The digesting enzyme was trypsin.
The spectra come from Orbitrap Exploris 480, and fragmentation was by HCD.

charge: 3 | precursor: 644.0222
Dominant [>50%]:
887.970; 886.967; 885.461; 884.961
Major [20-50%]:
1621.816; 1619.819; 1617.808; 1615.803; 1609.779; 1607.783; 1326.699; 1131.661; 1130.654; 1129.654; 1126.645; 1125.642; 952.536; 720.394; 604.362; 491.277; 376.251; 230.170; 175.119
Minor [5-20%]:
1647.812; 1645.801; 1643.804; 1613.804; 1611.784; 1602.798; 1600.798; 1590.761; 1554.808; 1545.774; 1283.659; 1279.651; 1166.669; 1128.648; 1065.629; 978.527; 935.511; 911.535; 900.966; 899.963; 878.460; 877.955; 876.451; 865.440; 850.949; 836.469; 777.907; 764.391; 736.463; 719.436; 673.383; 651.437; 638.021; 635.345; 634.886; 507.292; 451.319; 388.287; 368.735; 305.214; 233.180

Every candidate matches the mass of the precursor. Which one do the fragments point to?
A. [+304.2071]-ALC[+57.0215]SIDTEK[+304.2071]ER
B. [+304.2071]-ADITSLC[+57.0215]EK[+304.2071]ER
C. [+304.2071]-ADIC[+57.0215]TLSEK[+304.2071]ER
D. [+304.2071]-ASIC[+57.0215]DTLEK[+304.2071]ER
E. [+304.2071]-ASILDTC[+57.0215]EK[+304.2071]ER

Candidate C. Matched b and y ions by option: 7 for A, 11 for B, 16 for C, 7 for D and 7 for E.

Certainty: firm, 99%
Fragment assignments: [(175.119, "y1"), (305.214, "tag ion"), (368.735, "y3++"), (376.251, "b1"), (491.277, "b2"), (604.362, "b3"), (638.021, "parent-H2O+++"), (719.436, "y3-NH3"), (720.394, "y9++"), (736.463, "y3"), (764.391, "b4"), (777.907, "y10++"), (865.440, "b5"), (935.511, "y5-NH3"), (952.536, "y5"), (978.527, "b6"), (1065.629, "y6"), (1166.669, "y7"), (1326.699, "y8"), (1554.808, "y10")]